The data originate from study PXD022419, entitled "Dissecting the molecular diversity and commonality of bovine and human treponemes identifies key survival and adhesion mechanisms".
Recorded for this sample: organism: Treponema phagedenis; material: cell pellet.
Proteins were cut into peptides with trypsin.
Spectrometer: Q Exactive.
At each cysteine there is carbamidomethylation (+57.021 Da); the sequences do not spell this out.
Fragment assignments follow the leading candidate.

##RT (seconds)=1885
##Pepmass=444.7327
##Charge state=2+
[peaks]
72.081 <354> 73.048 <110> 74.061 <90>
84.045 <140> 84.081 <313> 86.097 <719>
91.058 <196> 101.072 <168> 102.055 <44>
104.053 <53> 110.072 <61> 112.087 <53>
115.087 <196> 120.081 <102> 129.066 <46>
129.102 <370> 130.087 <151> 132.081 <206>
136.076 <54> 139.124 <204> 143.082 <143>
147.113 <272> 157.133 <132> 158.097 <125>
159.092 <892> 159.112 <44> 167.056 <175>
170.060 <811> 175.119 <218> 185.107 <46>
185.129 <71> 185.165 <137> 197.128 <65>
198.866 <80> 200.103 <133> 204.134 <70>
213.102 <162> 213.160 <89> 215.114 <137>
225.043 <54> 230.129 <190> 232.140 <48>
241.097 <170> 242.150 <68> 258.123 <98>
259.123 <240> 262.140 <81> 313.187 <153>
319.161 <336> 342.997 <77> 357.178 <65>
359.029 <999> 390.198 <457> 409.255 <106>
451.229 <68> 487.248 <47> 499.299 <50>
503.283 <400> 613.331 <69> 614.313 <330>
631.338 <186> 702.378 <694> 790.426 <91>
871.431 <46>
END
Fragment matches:
147.113 y1
262.140 y2
319.161 y3
390.198 y4
503.283 y5
631.338 y6
702.378 y7
258.123 b2
129.102 y1-H2O
130.087 y1-NH3
613.331 y6-H2O
614.313 y6-NH3
230.129 a2
242.150 int LAG
313.187 int AQL
357.178 int LAGD
84.045 immonium Q-NH3
84.081 immonium K-NH3
86.097 immonium L/I
101.072 immonium Q
159.092 immonium W
Proposed sequence: WAQLAGDK
Conf.: 99%
Mods: none
Formula: C40H61N11O12
Share of listed intensity explained: 49%
Cleavages seen: 7 of 7
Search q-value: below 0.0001
Protein: V-type ATPase subunit (FUT82_06445, A0A0B7GVV1)
Protein positions: 271-278
Observed mass: 887.451 Da
Stretches of unproven order: none